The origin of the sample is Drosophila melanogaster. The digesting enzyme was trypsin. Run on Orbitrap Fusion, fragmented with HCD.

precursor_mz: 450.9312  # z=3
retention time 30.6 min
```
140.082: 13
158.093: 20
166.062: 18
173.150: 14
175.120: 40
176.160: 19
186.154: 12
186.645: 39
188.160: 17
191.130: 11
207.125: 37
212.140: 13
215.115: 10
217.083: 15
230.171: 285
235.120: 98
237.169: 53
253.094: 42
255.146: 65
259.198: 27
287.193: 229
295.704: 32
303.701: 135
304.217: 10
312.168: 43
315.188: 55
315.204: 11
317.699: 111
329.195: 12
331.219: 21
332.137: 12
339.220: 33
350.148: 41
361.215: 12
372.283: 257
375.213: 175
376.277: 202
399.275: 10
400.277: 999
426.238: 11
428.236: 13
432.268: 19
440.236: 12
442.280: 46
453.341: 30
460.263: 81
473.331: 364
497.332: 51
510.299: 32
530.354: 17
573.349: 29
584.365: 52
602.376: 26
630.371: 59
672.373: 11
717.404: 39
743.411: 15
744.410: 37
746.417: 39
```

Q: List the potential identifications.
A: (tmt)-GIPHDEPK(tmt)
Posterior probability: 0.99

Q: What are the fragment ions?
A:
376.277	y1
473.331	y2
237.169	y2++
602.376	y3
717.404	y4
287.193	b1
400.277	b2
497.332	b3
317.699	b4++
375.213	b5++
584.365	y3-H2O
259.198	a1
372.283	a2
207.125	internal PH-CO
235.120	internal PH
253.094	internal HD
350.148	internal PHD
230.171	cleaved tag

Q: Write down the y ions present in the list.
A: y1, y2, y3 and y4.

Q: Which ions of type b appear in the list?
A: b1, b2, b3, b4 and b5.

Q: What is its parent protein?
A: Probable cytochrome P450 6a20 (Cyp6a20, Q9V773), residues 30 to 37.

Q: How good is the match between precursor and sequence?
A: The m/z calculates to 450.9309, so the error is +0.6 ppm.